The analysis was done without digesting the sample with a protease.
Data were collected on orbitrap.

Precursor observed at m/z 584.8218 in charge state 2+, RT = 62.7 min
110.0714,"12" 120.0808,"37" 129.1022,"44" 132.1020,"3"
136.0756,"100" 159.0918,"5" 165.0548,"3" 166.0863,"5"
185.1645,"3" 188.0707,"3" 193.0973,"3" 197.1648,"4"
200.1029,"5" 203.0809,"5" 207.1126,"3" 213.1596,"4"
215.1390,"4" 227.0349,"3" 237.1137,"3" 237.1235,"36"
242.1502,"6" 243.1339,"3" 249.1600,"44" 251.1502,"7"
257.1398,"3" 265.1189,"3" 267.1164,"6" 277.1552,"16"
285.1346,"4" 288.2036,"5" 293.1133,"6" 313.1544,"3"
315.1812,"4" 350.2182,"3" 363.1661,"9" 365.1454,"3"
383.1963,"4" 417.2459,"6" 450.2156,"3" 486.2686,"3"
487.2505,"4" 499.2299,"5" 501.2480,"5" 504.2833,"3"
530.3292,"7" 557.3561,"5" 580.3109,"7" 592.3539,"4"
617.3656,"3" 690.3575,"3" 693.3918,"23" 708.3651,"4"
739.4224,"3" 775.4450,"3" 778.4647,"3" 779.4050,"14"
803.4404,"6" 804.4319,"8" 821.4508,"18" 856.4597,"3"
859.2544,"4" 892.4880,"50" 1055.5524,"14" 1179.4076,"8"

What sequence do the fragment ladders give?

Converting the precursor at m/z 584.8218 (2+) to neutral mass gives 1167.629 Da.

Reading the y ions from the C-terminus, with water plus a proton (19.018) as the start:
y1 132.1020: +113.0842 = L/I
y2 288.2036: +156.1016 = R
y3 417.2459: +129.0423 = E
y4 530.3292: +113.0833 = L/I
y5 693.3918: +163.0626 = Y
y6 821.4508: +128.0590 = Q
y7 892.4880: +71.0372 = A
y8 1055.5524: +163.0644 = Y
Delta mass, final y ion to intact peptide (MH+): 113.08 = L/I

matched_peptide = LYAQYLERL; calculated_mass = 1167.629 Da. Caveat: nothing in these steps tells L from I.

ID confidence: 0.99
Fragment matches:
y1	132.10
y2	288.20
y3	417.25
y4	530.33
y5	693.39
y6	821.45
y7	892.49
y8	1055.55
b2	277.16
y6-H2O	803.44
y6-NH3	804.43
a2	249.16
int. AQ	200.10
int. LE-CO	215.14
int. LE	243.13
int. YAQ	363.17
imm(Y)	136.08